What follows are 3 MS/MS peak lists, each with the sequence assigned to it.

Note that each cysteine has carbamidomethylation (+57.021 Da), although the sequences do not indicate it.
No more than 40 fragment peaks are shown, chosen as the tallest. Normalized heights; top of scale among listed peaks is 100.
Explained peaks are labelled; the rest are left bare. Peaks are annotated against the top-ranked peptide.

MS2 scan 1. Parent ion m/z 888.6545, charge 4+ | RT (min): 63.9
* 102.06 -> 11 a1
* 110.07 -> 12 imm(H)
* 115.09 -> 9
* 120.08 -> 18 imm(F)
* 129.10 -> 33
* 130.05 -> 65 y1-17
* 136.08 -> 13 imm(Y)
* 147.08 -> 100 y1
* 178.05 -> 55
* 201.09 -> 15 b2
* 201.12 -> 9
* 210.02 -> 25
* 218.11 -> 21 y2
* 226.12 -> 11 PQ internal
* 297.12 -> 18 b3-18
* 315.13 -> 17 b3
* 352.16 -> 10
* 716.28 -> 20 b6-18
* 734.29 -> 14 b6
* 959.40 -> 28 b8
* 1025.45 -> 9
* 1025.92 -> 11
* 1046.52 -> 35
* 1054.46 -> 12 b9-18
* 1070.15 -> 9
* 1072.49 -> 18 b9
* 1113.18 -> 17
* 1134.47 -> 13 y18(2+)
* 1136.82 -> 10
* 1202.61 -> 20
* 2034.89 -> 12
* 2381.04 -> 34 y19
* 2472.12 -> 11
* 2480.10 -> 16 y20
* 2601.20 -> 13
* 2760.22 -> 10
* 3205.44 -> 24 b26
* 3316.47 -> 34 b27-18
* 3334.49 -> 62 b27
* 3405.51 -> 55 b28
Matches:
  EANMKCPQIVIAFYEERLTWHSCPEDEAQ - highly likely
Modifications: only the fixed ones
Formula: C154H231N41O50S3
Monoisotopic mass: 3550.5956 Da
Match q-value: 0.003

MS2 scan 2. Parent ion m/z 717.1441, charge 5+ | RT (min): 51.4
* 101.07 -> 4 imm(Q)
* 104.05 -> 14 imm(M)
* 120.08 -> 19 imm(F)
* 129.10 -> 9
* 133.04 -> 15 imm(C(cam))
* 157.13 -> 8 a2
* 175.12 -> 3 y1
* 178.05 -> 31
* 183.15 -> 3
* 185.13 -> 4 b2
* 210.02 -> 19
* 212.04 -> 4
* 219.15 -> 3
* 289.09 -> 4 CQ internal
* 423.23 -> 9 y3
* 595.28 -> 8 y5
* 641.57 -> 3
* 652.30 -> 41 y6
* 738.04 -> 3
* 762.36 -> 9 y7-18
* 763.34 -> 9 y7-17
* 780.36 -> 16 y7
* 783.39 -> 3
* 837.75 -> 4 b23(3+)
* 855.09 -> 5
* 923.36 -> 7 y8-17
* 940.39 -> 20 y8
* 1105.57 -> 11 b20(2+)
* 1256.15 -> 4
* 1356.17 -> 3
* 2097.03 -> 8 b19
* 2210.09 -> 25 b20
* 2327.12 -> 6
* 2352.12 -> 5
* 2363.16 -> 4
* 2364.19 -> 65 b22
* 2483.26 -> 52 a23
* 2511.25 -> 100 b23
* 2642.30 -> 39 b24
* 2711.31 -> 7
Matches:
  ALSTGEKGFGYKGSCFHRIIPGFMCQGGDFTR - highly likely
Modifications: only the fixed ones
Formula: C158H237N45O45S3
Monoisotopic mass: 3580.6802 Da
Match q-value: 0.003

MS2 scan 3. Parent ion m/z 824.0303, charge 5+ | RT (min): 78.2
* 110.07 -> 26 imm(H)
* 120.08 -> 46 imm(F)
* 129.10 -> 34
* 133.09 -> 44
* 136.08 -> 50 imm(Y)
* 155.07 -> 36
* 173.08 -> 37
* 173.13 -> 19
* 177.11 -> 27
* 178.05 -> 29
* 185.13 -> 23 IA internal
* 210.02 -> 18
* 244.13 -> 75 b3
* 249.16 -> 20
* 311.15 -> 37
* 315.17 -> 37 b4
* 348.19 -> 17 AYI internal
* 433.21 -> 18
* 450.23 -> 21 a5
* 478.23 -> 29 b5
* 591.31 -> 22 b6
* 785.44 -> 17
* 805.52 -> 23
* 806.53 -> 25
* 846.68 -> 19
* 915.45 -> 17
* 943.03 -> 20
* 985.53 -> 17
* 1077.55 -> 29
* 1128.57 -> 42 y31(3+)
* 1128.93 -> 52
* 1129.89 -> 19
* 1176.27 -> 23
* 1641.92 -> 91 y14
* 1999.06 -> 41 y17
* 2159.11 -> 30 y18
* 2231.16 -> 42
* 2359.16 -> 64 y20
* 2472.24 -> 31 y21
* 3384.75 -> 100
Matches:
  SGVAYIAAPSGSAADKVVIEACDELGIILAHTNLRLFHH - highly likely
Modifications: only the fixed ones
Formula: C183H291N51O55S
Monoisotopic mass: 4115.1262 Da
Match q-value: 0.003

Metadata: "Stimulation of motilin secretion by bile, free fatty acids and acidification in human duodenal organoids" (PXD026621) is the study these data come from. Sample species: Homo sapiens. The study characterises human duodenal motilin-expressing M-cells using CRISPR-engineered MLN-Venus reporter organoids. Venus-positive and Venus-negative cells were purified by FACS from differentiated organoids and their peptide content was profiled by LC-MS/MS peptidomics. FACS-sorted organoid cells lysed in 6 M guanidine hydrochloride, freeze-thawed, dried, HLB solid-phase extraction, reduction and alkylation; nano-LC-MS/MS on Q Exactive Plus, label-free, searched with PEAKS (no enzyme). Recorded for this sample: strain: MLN-Venus human duodenal organoid line; material: FACS-sorted duodenal organoid cells; genotype: MLN-Venus reporter knock-in; medium: IF* organoid medium with Notch and MEK inhibitors (DAPT, PD0325901); extract: 6 M guanidine hydrochloride lysis, solid-phase extraction, reduced and alkylated. Peptides were produced with trypsin as the protease.